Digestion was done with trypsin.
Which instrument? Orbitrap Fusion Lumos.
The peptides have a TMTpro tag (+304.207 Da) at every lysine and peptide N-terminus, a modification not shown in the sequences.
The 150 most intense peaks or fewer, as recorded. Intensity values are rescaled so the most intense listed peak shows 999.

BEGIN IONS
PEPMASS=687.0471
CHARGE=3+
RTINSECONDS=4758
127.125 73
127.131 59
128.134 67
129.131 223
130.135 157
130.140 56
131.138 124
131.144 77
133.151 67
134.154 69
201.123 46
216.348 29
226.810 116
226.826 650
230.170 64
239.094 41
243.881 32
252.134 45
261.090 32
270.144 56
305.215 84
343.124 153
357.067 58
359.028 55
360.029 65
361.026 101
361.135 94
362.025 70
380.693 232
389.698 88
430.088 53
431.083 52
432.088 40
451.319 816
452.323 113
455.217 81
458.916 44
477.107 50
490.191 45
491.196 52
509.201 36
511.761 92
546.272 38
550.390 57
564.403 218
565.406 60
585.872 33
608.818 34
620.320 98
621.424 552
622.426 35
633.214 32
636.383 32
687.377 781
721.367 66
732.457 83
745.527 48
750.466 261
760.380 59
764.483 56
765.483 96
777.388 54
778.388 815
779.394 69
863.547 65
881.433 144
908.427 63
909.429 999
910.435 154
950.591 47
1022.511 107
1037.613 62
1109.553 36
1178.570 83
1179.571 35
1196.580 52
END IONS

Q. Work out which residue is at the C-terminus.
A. K = lysine.

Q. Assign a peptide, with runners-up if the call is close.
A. GEETGMISSLEGLK (prob. 99%)

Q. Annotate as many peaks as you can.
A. reporter ion 127.13, reporter ion 127.13, reporter ion 128.13, reporter ion 129.13, reporter ion 130.14, reporter ion 130.14, reporter ion 131.14, reporter ion 131.14, reporter ion 133.15, reporter ion 134.15, internal-IS 201.12, whole tag 305.22, y1+ 451.32, y1+ iso1 452.32, y2+ 564.40, y2+ iso1 565.41, b3+ 620.32, y3+ 621.42, y3+ iso1 622.43, b4+ 721.37, y4-H2O+ 732.46, y4+ 750.47, b5-H2O+ 760.38, b5+ 778.39, b5+ iso1 779.39, y5+ 863.55, a6+ 881.43, b6+ 909.43, b6+ iso1 910.44, y6+ 950.59, b7+ 1022.51, y7+ 1037.61, b8+ 1109.55, b9-H2O+ 1178.57, b9-H2O+ iso1 1179.57, b9+ 1196.58

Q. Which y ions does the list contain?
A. y1, y2, y3, y4, y5, y6 and y7.

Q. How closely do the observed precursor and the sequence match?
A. Calculated m/z 687.0461 implies an error of +1.5 ppm.

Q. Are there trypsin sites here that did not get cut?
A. No site was missed.

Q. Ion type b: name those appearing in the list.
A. b3, b4, b5, b6, b7, b8 and b9.